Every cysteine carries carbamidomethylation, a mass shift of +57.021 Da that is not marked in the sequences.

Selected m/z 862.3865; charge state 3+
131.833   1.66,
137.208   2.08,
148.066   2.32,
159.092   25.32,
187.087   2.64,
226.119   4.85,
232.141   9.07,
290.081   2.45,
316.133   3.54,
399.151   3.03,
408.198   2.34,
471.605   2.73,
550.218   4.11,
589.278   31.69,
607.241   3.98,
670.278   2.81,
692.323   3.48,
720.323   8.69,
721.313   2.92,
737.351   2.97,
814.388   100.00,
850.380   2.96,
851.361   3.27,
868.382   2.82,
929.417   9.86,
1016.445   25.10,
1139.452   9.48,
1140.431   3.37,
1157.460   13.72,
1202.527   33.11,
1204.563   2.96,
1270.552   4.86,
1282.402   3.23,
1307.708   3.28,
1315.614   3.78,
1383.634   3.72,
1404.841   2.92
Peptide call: QPPEDGIMCELLWSDPQPMEGR
ID confidence: 99%
Chemical formula: C110H169N29O37S3 | Theoretical neutral mass: 2584.1396 Da | Explained intensity: 89% | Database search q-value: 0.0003 | From protein: protein-serine/threonine phosphatase (LOC113504717, A0A7E5WQA3) | Protein's organism: Trichoplusia ni | Neutral mass: 2584.138 Da | Stretches of unproven order: Q1-P2, P3-I7, C9-E10, P16-Q17, P18-E20, G21-R22
Matched peaks: 232.14 -> y2 | 589.28 -> y5 | 814.39 -> y7 | 929.42 -> y8 | 1016.45 -> y9 | 1202.53 -> y10 | 1315.61 -> y11 | 226.12 -> b2 | 737.35 -> b7 | 868.38 -> b8 | 1157.46 -> b10 | 1270.55 -> b11 | 1383.63 -> b12 | 550.22 -> b5-NH3 | 607.24 -> b6-NH3 | 720.32 -> b7-NH3 | 850.38 -> b8-H2O | 851.36 -> b8-NH3 | 1139.45 -> b10-H2O | 1140.43 -> b10-NH3 | 290.08 -> int CE | 399.15 -> int PEDG | 159.09 -> W immonium

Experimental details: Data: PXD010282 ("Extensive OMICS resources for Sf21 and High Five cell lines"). Species in the dataset: Spodoptera frugiperda and Trichoplusia ni. Recorded for this sample: strain: High Five; material: cells; extract: tryptic peptides, high pH reversed-phase prefractionated; method: MaxQuant Andromeda peak list, HCD FTMS. The peptides result from digestion with trypsin. Note that fragments of known charge are reported as if singly charged.